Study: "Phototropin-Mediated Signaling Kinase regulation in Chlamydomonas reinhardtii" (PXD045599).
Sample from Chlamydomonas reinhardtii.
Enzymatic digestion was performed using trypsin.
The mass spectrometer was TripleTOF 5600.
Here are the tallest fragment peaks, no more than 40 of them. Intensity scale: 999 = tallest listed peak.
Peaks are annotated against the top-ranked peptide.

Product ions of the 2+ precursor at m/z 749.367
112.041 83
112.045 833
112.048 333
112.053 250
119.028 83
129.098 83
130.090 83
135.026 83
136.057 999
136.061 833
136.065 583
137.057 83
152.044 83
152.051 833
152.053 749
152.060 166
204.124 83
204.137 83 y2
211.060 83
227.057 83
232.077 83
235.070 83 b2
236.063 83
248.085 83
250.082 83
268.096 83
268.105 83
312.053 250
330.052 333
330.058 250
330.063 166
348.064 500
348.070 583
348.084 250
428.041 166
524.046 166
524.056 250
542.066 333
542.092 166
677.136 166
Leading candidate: M(+15.99)SGGDHLHSGTVVGK (prob. 60%)
Precursor neutral mass: 1496.719 Da